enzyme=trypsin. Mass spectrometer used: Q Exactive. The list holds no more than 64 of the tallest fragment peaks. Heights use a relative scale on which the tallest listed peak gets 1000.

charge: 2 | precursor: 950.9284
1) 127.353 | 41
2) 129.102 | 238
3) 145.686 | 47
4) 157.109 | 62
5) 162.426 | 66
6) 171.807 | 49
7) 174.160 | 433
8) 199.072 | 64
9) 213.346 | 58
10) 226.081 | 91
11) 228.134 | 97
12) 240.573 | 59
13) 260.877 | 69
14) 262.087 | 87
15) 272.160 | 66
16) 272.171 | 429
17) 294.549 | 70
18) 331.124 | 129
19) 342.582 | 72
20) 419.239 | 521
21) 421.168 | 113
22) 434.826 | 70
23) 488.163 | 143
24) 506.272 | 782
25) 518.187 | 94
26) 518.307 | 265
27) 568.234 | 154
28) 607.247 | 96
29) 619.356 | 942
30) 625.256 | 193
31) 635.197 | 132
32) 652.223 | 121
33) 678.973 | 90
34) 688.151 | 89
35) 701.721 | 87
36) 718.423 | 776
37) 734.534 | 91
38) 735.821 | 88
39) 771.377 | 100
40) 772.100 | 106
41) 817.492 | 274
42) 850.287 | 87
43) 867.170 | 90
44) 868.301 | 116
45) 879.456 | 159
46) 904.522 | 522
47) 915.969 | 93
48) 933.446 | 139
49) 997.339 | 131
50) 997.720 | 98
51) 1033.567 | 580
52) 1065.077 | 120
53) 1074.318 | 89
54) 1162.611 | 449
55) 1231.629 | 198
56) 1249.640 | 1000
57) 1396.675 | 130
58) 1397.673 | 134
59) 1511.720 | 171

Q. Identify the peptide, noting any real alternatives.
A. SSSENM(ox)SEESVVLSFPR
How sure: probable, 90%

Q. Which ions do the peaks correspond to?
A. y1-H2O = 157.109; internal-NM(ox) = 262.087; y2 = 272.171; internal-SEN = 331.124; y3 = 419.239; b5-NH3 = 488.163; y4 = 506.272; y5 = 619.356; b6-NH3 = 635.197; b6 = 652.223; y6 = 718.423; y7 = 817.492; b8-H2O = 850.287; b8 = 868.301; y8 = 904.522; b9 = 997.339; y9 = 1033.567; y10 = 1162.611; y11-H2O = 1231.629; y11 = 1249.640; y12 = 1396.675; y12 M+1 = 1397.673